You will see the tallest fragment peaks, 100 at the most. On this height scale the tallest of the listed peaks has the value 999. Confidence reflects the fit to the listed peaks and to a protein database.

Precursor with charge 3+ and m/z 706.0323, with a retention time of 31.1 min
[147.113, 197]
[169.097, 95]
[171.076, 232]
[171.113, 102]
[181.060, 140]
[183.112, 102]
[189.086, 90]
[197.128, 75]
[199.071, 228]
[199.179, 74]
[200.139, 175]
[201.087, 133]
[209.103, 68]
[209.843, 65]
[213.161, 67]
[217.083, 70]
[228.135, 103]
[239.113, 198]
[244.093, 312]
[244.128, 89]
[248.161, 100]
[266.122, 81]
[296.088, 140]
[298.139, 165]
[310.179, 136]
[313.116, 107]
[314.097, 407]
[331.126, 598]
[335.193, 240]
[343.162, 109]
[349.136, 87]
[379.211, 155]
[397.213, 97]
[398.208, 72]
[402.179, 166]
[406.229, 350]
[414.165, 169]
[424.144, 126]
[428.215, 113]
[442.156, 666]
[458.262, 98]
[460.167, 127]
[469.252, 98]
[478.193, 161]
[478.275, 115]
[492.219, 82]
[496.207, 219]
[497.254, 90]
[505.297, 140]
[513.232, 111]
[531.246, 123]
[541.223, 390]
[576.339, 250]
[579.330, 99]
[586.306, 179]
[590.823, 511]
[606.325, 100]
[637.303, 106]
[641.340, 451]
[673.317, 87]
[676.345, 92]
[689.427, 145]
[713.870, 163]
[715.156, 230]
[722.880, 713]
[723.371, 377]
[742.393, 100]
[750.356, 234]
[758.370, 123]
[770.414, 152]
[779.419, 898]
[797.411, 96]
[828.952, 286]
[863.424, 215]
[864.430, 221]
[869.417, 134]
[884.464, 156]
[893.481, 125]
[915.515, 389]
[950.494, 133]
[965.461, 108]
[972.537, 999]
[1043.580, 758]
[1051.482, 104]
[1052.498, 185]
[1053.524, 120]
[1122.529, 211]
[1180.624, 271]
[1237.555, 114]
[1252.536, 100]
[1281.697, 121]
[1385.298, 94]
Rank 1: ESDQVLYTHAGPEIAVASTK [fairly high]
PTMs: none | Chemical formula: C92H146N24O33 | Monoisotopic mass: 2115.0484 Da | Precursor mass error: +12.6 ppm | Share of listed intensity explained: 63% | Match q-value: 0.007 | From protein: Glutamine--fructose-6-phosphate aminotransferase [isomerizing] (glmS, B0MBM7) | Species: Anaerostipes caccae
Fragment matches: {"y1": 147.113, "y2": 248.161, "y3": 335.193, "y4": 406.229, "y5": 505.297, "y6": 576.339, "y7": 689.427, "y9": 915.515, "y9++": 458.262, "y10": 972.537, "y11": 1043.580, "y12": 1180.624, "y12++": 590.823, "y13": 1281.697, "y13++": 641.340, "y14++": 722.880, "y15++": 779.419, "y16++": 828.952, "y18++": 950.494, "b2": 217.083, "b4": 460.167, "y14-H2O++": 713.870, "y15-H2O++": 770.414, "y17-NH3++": 884.464, "b2-H2O": 199.071, "b3-H2O": 314.097, "b4-H2O": 442.156, "b5-H2O": 541.223, "a2": 189.086, "internal AV": 171.113, "internal QV-CO": 200.139, "internal HA": 209.103, "internal VL": 213.161, "internal QV": 228.135, "internal TH": 239.113, "internal DQ": 244.093, "internal SDQ-H2O": 313.116, "internal SDQ": 331.126, "internal DQV": 343.162, "internal YTH": 402.179}

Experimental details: The study's record names Anaerostipes caccae and Pseudoramibacter alactolyticus. Conditions of this sample: material: cells; time: mid-exponential phase. The digest was prepared with trypsin. MS2 spectra: HCD, acquired on Q Exactive.